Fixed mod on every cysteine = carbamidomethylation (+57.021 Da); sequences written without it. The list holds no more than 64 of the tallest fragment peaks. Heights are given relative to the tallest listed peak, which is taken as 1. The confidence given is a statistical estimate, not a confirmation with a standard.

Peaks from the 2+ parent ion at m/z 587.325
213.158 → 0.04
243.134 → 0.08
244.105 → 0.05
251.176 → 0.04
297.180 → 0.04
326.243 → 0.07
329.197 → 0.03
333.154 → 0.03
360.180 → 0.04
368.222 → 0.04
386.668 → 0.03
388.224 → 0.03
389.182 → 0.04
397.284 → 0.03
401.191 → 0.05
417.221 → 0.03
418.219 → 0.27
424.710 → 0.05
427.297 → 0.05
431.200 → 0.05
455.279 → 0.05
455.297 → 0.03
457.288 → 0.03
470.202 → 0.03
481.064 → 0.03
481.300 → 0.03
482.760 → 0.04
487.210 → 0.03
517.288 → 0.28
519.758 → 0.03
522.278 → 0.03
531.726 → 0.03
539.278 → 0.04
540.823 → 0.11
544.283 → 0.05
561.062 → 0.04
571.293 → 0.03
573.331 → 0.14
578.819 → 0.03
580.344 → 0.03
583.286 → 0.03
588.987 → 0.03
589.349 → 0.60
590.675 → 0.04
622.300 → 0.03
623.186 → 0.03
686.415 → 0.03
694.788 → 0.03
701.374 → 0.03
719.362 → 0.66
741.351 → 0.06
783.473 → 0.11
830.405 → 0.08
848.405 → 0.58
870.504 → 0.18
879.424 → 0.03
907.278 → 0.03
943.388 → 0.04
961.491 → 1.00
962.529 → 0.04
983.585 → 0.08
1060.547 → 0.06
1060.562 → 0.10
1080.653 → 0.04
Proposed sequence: IVLEMAVGWR 99%
Modified residues: none
Chemical formula: C54H88N14O13S
Calculated mass: 1172.6376 Da
Intensity explained: 56%
Bonds covered: 6 of 9
Protein: NAD-specific glutamate dehydrogenase GdhZ (gdhZ, A0A0H3C571)
Location: 640-649
Taxon: Caulobacter vibrioides
Neutral mass: 1172.635 Da
Interpreted peaks: y3 (418.219), y4 (517.288), y6 (719.362), y6^2 (360.180), y7 (848.405), y7^2 (424.710), y8 (961.491), y9 (1060.562), b2 (213.158), b3 (326.243), b4 (455.279), y3-NH3 (401.191), y5-NH3 (571.293), y7-H2O (830.405), y9-NH3^2 (522.278), precursor-NH3^2 (578.819), int(LE) (243.134)

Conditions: Sample source (organism): Caulobacter vibrioides NA1000. Sample details: strain: NA1000; material: whole cells. Enzyme used for proteolysis: trypsin. These spectra were measured on timsTOF Pro.